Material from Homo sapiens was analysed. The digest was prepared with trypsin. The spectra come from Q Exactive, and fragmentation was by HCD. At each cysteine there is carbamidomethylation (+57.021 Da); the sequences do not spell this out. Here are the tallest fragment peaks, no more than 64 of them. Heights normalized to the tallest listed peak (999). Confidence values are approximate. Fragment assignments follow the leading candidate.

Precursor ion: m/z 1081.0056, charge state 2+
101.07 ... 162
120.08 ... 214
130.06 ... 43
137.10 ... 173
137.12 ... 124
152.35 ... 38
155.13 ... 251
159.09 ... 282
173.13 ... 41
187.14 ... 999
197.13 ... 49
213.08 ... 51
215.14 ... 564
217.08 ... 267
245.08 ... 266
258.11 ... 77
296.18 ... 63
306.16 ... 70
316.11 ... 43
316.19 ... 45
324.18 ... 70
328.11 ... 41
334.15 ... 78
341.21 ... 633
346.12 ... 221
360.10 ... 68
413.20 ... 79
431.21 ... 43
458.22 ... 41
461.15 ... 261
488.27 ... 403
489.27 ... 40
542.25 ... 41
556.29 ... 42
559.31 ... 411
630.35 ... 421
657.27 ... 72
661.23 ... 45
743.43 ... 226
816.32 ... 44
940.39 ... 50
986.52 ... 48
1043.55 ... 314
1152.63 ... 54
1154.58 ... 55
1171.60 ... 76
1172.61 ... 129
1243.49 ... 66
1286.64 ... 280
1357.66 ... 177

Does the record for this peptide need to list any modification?
Yes. Mods: a heavy SILAC label on K19.

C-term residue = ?
K, lysine.

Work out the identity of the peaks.
m/z 101.07: immonium Q
m/z 120.08: immonium F
m/z 137.12: y1-H2O
m/z 155.13: y1
m/z 159.09: immonium W
m/z 187.14: a2
m/z 197.13: b2-H2O
m/z 215.14: b2
m/z 217.08: int. TD
m/z 245.08: int. DE
m/z 306.16: int. FW-CO
m/z 316.11: int. DEA
m/z 316.19: b3
m/z 324.18: y2-NH3
m/z 328.11: int. TDE-H2O
m/z 334.15: int. FW
m/z 341.21: y2
m/z 346.12: int. TDE
m/z 360.10: int. DED
m/z 413.20: b4-H2O
m/z 431.21: b4
m/z 461.15: int. TDED
m/z 488.27: y3
m/z 542.25: b5-H2O
m/z 559.31: y4
m/z 630.35: y5
m/z 657.27: b6-H2O
m/z 743.43: y6
m/z 986.52: y8
m/z 1043.55: y9
m/z 1154.58: y10-NH3
m/z 1171.60: y10
m/z 1286.64: y11
m/z 1357.66: y12

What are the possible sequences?
TLTDEDEADQGGWLAAFWK[Label:13C(6)15N(2)] - high

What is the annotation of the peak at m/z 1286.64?
At m/z 1286.64 the ion is y11, which denotes the last 11 residues (DQGGWLAAFWK), charge 1+.

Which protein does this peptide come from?
RNA cytidine acetyltransferase (NAT10, Q9H0A0), residues 751 to 769.

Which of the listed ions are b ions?
b2, b3 and b4.